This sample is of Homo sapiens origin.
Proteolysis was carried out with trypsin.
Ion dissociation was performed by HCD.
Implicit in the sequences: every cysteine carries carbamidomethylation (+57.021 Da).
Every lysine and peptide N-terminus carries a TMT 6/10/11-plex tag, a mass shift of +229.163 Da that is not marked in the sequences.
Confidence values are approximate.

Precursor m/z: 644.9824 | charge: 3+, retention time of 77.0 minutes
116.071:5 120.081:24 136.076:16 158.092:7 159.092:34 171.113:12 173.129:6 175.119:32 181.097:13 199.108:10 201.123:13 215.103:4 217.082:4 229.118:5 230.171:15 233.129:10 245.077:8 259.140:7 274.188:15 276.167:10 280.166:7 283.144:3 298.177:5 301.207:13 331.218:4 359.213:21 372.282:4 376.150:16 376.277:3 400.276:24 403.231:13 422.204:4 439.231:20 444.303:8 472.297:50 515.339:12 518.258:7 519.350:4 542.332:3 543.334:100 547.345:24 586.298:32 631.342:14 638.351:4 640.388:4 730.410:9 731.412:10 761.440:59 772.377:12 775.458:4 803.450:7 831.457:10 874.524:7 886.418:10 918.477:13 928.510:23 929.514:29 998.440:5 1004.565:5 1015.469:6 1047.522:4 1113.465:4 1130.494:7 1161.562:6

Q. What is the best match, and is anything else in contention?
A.
1. ELAPYDENWFYTR [confident, 99%]

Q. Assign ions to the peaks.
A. 543.334: b3, 472.297: b2, 159.092: Imm-W, 586.298: y4, 175.119: y1, 120.081: Imm-F, 359.213: b1, 439.231: y3, 136.076: Imm-Y, 376.150: int PYD, 230.171: whole tag, 918.477: b6, 515.339: a3, 772.377: y5, 276.167: y2, 886.418: y6, 444.303: a2, 245.077: int DE, 158.092: y1-17, 259.140: y2-17, 803.450: b5, 1130.494: y8, 1015.469: y7, 1161.562: b8, 998.440: y7-17, 331.218: a1, 1047.522: b7, 1113.465: y8-17, 775.458: a5, 217.082: int DE-28, 422.204: y3-17, 640.388: b4

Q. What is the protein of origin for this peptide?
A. Small ribosomal subunit protein eS19 (RPS19, P39019), residues 44 to 56.

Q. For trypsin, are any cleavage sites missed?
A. None.

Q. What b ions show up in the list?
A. b1, b2, b3, b4, b5, b6, b7 and b8.